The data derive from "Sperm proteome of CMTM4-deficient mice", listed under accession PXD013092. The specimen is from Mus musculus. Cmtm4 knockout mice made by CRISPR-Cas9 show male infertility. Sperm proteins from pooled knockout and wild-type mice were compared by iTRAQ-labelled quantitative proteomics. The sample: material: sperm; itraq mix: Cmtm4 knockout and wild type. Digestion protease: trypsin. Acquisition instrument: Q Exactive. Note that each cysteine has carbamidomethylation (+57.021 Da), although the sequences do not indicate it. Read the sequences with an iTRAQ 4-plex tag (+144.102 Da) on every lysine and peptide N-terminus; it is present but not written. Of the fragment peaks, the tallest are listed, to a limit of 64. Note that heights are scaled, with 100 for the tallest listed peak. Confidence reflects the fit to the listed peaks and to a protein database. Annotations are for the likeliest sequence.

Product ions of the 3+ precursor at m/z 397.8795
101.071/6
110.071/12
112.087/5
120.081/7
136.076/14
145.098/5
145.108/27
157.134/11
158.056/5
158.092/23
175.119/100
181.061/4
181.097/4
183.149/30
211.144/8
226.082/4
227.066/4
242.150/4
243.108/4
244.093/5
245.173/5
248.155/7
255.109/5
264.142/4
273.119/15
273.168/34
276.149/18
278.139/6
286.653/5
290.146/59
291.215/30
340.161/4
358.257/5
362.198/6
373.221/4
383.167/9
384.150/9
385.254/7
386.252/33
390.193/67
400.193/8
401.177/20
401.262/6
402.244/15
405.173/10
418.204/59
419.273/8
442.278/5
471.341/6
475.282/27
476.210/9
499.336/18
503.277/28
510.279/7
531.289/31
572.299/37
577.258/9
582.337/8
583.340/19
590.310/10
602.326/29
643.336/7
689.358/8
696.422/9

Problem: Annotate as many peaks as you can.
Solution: 175.119 = y1 | 390.193 = b2 | 290.146 = y2 | 418.204 = y3 | 572.299 = b4-H2O | 531.289 = y4 | 602.326 = y5 | 503.277 = b3 | 145.108 = intact tag | 475.282 = a3 | 158.092 = y1-NH3 | 401.177 = y3-NH3 | 276.149 = b1 | 273.119 = y2-NH3 | 590.310 = b4 | 400.193 = y3-H2O | 689.358 = y6 | 248.155 = a1 | 643.336 = b5-H2O | 362.198 = a2 | 101.071 = immonium Q | 112.087 = immonium R-NH3 | 244.093 = internal QD | 242.150 = internal IQ

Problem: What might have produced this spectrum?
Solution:
  MNLSAIQDR	99%

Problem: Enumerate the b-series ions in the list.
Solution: b1, b2, b3 and b4.

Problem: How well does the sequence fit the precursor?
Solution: Theoretical m/z 397.8806; mass error -2.7 ppm.

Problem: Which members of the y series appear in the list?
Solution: y1, y2, y3, y4, y5 and y6.